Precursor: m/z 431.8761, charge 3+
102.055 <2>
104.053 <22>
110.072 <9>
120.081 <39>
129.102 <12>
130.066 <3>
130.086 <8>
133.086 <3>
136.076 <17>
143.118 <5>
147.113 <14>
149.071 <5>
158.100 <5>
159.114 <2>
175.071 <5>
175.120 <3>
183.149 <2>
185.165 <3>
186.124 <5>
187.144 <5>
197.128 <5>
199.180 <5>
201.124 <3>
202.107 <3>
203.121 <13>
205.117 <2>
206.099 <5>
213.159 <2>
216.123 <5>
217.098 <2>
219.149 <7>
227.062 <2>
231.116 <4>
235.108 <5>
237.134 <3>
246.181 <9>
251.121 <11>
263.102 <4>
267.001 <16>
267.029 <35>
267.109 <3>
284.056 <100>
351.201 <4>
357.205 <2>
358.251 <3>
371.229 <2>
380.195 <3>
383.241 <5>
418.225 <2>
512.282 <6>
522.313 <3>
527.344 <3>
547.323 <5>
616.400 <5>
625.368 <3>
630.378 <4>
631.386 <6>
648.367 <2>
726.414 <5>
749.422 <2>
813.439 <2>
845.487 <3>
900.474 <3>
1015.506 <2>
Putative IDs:
- MFDSSTLEHVK 99%
Molecular formula: C56H88N14O19S | Calculated mass: 1292.6071 Da | Bonds covered: 9 of 10 | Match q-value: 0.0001 | Protein: Eukaryotic translation initiation factor 3 subunit I (eif3i, Q7ZV55) | Measured neutral mass: 1292.606 Da | Order not fixed by the main ion series: M1-F2
Peak assignments:
m/z 102.055: Imm-E
m/z 104.053: Imm-M
m/z 110.072: Imm-H
m/z 120.081: Imm-F
m/z 129.102: y1-H2O
m/z 130.086: y1-NH3
m/z 147.113: y1
m/z 246.181: y2
m/z 251.121: a2
m/z 380.195: internal LEH
m/z 383.241: y3
m/z 512.282: y4
m/z 625.368: y5
m/z 726.414: y6
m/z 813.439: y7
m/z 900.474: y8
m/z 1015.506: y9

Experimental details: The sample under study is from Danio rerio. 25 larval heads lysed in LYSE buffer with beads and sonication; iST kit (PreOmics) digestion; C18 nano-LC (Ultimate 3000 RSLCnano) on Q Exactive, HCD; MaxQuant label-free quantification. Proteins were digested with trypsin. The peptides were measured on Q Exactive. The peak lists were processed by MaxQuant, which moves fragments of known charge to their 1+ m/z.